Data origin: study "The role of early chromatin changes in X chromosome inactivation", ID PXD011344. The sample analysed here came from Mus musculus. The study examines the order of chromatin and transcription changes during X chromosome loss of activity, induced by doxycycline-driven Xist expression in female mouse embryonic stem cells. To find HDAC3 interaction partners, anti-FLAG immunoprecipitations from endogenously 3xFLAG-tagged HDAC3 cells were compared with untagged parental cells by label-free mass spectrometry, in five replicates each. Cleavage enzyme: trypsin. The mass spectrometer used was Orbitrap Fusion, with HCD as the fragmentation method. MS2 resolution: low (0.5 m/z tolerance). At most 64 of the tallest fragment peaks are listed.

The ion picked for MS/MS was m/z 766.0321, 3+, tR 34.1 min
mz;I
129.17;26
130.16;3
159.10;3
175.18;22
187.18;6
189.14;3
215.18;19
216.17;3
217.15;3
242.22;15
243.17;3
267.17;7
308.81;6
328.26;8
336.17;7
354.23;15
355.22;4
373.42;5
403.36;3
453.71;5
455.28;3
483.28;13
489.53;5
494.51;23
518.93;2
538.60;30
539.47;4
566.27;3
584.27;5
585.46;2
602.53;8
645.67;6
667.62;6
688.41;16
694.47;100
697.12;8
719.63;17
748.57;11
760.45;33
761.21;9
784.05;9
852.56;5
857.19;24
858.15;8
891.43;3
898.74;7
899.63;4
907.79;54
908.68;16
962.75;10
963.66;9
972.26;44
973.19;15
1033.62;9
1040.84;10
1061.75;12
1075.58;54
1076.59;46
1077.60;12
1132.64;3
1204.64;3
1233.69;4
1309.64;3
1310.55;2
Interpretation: SEHETFKFTSDLEEGRLDR [secure, 99%]
Mods: none
Formula: C98H150N28O36
Theoretical neutral mass: 2295.0768 Da
Matched intensity: 54%
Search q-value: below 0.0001
Protein: Signal-induced proliferation-associated 1-like protein 2 (Sipa1l2, Q80TE4)
Position in protein: 301-319
Organism: Mus musculus
Order not shown by the fragments: S1-E2, F6-K7, F8-D11, L12-E13, G15-R16, L17-D18
Peak labels: 175.18 [y_1]; 189.14 [a_2]; 217.15 [b_2]; 242.22 [b_4^2]; 308.81 [y_5^2]; 336.17 [b_3-18]; 354.23 [b_3]; 355.22 [b_3 13C]; 373.42 [y_6^2]; 403.36 [y_3]; 455.28 [a_4]; 483.28 [b_4]; 494.51 [y_8^2]; 566.27 [b_5-18]; 584.27 [b_5]; 585.46 [b_5 13C]; 688.41 [y_17-18^3 or y_17-17^3]; 694.47 [y_17^3]; 719.63 [y_12^2]; 760.45 [parent-18^3]; 857.19 [y_14^2]; 907.79 [y_15^2]; 972.26 [y_16^2]; 1040.84 [y_17^2]; 1061.75 [b_18^2]; 1309.64 [b_11]; 1310.55 [b_11 13C]